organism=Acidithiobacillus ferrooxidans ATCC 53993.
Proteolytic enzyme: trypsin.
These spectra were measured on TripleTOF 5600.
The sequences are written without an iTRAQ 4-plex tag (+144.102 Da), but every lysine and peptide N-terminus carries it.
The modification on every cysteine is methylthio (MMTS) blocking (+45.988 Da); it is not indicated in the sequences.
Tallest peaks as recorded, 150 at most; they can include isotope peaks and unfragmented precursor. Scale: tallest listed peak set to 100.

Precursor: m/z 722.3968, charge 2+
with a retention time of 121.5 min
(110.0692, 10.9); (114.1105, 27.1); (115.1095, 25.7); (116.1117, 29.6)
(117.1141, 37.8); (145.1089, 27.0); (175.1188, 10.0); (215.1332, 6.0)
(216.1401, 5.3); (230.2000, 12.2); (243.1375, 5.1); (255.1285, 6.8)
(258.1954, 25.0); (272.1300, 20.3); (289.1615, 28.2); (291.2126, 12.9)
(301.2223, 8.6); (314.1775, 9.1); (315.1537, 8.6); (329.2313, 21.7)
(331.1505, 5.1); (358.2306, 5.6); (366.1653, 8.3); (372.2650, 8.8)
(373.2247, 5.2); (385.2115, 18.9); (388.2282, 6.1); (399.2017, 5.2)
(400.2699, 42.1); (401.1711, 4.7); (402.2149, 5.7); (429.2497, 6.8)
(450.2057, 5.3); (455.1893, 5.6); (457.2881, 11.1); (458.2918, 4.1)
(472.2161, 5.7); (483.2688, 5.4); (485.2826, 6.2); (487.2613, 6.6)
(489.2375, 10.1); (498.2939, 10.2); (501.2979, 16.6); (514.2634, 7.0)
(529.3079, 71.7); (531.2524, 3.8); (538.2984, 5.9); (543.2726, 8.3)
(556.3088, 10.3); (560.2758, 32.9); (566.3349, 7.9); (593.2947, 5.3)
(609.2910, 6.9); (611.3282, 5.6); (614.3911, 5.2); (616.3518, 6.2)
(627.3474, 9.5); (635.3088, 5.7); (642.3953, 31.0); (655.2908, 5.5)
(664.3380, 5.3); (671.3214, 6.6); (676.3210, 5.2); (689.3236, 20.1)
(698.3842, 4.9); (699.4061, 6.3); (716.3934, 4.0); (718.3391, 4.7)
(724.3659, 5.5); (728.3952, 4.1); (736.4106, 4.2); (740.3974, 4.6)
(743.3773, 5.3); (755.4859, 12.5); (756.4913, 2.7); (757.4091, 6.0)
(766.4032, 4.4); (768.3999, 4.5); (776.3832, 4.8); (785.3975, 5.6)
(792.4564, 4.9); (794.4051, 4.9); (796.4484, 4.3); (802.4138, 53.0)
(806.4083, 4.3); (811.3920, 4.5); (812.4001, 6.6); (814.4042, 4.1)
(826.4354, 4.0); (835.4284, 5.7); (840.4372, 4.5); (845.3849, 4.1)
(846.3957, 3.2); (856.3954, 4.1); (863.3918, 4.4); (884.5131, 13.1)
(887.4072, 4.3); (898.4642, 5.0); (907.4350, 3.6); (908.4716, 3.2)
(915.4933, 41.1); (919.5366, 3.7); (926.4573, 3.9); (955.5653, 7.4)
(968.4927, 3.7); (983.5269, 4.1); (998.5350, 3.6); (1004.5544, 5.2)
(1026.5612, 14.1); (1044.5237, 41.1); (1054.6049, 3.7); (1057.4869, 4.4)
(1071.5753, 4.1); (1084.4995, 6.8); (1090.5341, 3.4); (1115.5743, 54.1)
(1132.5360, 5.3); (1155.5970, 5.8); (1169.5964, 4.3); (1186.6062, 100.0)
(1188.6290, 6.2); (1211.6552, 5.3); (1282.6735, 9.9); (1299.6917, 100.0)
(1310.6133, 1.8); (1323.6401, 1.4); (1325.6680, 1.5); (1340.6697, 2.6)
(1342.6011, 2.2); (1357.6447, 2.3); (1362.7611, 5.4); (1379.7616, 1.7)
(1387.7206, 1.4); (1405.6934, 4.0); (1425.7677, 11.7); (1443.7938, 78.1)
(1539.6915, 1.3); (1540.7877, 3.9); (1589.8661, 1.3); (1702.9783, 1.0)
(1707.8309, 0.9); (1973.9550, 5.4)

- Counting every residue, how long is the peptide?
  12 residues long.

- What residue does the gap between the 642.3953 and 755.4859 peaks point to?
  Here the gap is 113.0906, a match for leucine or isoleucine (L/I) with its residue mass of 113.0841.

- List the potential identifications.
  LAAEILEAAENR (firm)

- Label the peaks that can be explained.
  114.1105: tag reporter, 115.1095: tag reporter, 116.1117: tag reporter, 117.1141: tag reporter, 145.1089: intact tag, 175.1188: y1, 230.2000: a1, 258.1954: b1, 272.1300: y2-NH3, 289.1615: y2, 329.2313: b2, 385.2115: AAEI internal, 400.2699: b3, 401.1711: y3-NH3, 472.2161: y4-NH3, 489.2375: y4, 514.2634: y9-NH3^2, 529.3079: b4, 560.2758: y5, 642.3953: b5, 671.3214: y6-H2O, 689.3236: y6, 755.4859: b6, 756.4913: b6 M+1, 802.4138: y7, 884.5131: b7, 898.4642: y8-NH3, 915.4933: y8, 955.5653: b8, 1044.5237: y9, 1115.5743: y10, 1169.5964: y11-NH3, 1186.6062: y11, 1443.7938: parent

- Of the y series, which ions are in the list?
  y1, y2, y4, y5, y6, y7, y8, y9, y10 and y11.

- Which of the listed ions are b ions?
  b1, b2, b3, b4, b5, b6, b7 and b8.